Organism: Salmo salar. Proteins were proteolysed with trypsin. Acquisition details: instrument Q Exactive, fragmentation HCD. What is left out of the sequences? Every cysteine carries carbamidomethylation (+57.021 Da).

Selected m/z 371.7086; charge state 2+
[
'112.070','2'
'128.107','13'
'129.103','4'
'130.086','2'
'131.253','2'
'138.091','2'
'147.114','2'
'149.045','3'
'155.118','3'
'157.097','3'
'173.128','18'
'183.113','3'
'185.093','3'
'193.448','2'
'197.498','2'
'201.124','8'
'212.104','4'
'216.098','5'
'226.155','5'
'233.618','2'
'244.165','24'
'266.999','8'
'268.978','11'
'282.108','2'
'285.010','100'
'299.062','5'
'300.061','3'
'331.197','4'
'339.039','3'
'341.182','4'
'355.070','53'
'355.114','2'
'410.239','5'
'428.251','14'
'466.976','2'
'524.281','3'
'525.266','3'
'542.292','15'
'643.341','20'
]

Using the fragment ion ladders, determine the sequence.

The precursor m/z of 371.7086 at charge 2+ translates to a neutral mass of 741.403 Da.

The y-ion series, read from the C-terminus, with a start of 19.018 (water plus a proton):
y1 147.114: +128.096 = K
y2 244.165: +97.051 = P
y3 331.197: +87.032 = S
y4 428.251: +97.054 = P
y5 542.292: +114.041 = N
y6 643.341: +101.049 = T
Intact peptide (MH+) less the final y ion: 99.07 = V

Calculated mass 741.402 Da; matched peptide VTNPSPK.

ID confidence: 0.99
Marked peaks:
ion	m/z
y1 +K	147.11
y2 +P	244.17
y3 +S	331.20
y4 +P	428.25
y5 +N	542.29
y6 +T	643.34
b2 +VT	201.12
y1-H2O	129.10
y1-NH3	130.09
y2-H2O	226.16
y4-H2O	410.24
y5-H2O	524.28
y5-NH3	525.27
b2-H2O	183.11
a2	173.13